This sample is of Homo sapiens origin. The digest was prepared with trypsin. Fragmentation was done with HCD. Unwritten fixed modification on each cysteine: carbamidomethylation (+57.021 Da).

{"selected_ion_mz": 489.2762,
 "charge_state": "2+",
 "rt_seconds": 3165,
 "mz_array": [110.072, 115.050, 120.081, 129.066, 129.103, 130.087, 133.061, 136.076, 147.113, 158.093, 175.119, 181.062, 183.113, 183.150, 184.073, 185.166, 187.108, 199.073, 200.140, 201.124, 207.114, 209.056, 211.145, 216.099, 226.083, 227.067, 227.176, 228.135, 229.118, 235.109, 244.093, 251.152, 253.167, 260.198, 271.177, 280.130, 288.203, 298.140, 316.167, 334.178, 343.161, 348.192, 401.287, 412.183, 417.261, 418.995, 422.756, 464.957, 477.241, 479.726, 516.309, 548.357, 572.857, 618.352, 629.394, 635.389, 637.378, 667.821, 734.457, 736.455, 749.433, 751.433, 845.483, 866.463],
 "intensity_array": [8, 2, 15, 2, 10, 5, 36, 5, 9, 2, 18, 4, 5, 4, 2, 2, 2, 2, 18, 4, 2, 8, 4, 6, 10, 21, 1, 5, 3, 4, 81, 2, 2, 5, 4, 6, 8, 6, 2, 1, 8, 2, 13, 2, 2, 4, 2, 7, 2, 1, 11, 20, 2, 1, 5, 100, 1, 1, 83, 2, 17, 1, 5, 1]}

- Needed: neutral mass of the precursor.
  The value is 976.538 Da, the product of (m/z − 1.00728) and 2.

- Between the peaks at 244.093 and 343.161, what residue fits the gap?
  For a gap of 99.068, the match is valine (V), with residue mass 99.068.

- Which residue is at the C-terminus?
  Arginine, R.

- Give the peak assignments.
  y(1) +R at 175.12, y(2) +I at 288.20, y(3) +L at 401.29, y(4) +F at 548.36, y(5) +S at 635.39, y(6) +V at 734.46, b(2) +DQ at 244.09, b(3) +V at 343.16, y(1)-NH3 at 158.09, y(2)-NH3 at 271.18, y(7)-NH3 at 845.48, y(7)-H2O^2+ at 422.76, b(2)-H2O at 226.08, b(2)-NH3 at 227.07, b(4)-H2O at 412.18, a(2) at 216.10, int(VS) at 187.11, int(QV-CO) at 200.14, int(SF-CO) at 207.11, int(LI) at 227.18, int(QV) at 228.14, int(SF) at 235.11, int(VSF-H2O) at 316.17, int(VSF) at 334.18, int(SFL) at 348.19, Imm-F at 120.08

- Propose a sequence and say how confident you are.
  DQVSFLIR
Confidence: 99%

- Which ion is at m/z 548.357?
  You are looking at y(4) at m/z 548.357, which corresponds to the last 4 residues (FLIR), charge 1+.

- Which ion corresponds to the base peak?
  The signal at m/z 635.389 is annotated y(5): the last 5 residues (SFLIR), charge 1+.

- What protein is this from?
  ATP-dependent DNA helicase Q5 (RECQL5, O94762), residues 369 to 376.

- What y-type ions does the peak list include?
  y1, y2, y3, y4, y5 and y6.